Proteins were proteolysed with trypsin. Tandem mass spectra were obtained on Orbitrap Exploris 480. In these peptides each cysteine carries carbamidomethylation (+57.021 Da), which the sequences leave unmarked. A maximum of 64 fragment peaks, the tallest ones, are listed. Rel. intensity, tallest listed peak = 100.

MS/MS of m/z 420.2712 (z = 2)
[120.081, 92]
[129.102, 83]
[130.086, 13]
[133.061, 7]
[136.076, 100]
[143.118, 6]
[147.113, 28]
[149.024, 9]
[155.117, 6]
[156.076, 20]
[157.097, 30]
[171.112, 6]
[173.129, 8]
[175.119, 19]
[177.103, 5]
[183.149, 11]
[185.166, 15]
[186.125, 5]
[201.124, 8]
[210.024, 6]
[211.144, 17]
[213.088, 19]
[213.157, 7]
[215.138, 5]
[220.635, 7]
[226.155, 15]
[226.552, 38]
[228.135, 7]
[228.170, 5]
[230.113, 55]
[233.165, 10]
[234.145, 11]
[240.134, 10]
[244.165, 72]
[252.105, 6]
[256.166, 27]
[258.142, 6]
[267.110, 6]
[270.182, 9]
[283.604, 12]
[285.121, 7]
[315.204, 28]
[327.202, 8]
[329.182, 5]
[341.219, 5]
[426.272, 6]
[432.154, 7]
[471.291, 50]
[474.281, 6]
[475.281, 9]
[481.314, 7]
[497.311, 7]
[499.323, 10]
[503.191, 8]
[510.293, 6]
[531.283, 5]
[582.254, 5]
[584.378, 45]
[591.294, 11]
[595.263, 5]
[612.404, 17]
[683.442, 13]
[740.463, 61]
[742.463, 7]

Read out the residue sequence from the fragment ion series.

Precursor record: m/z 420.2712 | charge 2+ | neutral mass 838.528 Da.

From the C-terminus, the y series, with water plus one proton (19.018) as its origin:
y1 147.113: +128.095 = K
y2 244.165: +97.052 = P
y3 315.204: +71.039 = A
y? 471.291: +156.087 = possibly R, or G + V
y? 584.378: +113.087 = L/I
y? 683.442: +99.064 = V
y? 740.463: +57.021 = G
Gap between the last y ion and the whole peptide (MH+): 99.07 = V

Beginning at a proton (1.007), read the b ions from the N-terminus:
b? 157.097: +156.090 = possibly R, or G + V
b? 256.166: +99.069 = V
b? 426.272: +170.106 = possibly A + V, or G + L/I

b 426.272 plus y 471.291 differs from the neutral mass plus two protons by 57.02 = G
b 426.272 plus y 315.204 differs from the neutral mass plus two protons by 99.07 = V

It matches VGVIGVAPK, which is 838.528 Da by calculation. The ladders do not distinguish L from I.

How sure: 0.99
Interpreted peaks:
y1 147.113
y2 244.165
y3 315.204
y5 471.291
y6 584.378
y7 683.442
y8 740.463
b2 157.097
b3 256.166
b5 426.272
y1-NH3 130.086
y2-H2O 226.155
a2 129.102
a3 228.170
int. GVA 228.135
int. GVI 270.182
int. GVIG 327.202
int. IGVA 341.219